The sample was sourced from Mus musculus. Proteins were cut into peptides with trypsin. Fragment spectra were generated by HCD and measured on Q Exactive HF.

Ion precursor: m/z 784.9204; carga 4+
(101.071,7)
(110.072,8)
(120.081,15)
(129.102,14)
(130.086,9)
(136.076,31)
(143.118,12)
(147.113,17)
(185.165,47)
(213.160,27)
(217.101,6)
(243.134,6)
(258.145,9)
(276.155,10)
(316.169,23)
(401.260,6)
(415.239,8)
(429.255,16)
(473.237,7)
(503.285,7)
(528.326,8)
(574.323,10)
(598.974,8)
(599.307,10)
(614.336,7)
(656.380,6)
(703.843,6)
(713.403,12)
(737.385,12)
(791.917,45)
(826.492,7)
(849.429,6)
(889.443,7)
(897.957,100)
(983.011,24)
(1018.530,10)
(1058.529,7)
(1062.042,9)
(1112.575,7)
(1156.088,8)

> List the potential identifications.
VICLVGAGISTSAGIPDFRSPSTGLYANLEK
Confidence: 90%

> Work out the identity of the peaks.
120.081: imm(F)
129.102: y1-H2O
130.086: y1-NH3
136.076: imm(Y)
147.113: y1
185.165: a2
213.160: b2
217.101: int(IC)
243.134: int(LE)
258.145: y2-H2O
276.155: y2
316.169: b3
401.260: a4
429.255: b4
503.285: y4
528.326: b5
574.323: y5
598.974: y16^3
599.307: y16^3 iso1
656.380: b7
713.403: b8
737.385: y6
791.917: y14^2
826.492: b9
849.429: y15^2
889.443: y16-NH3^2
897.957: y16^2
983.011: y18^2
1018.530: y19^2
1062.042: y20^2
1112.575: y21^2
1156.088: y22^2

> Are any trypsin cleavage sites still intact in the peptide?
The chain stayed uncut after R19, which makes 1.

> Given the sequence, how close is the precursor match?
theoretical_mz=784.9141; error=+8.0 ppm.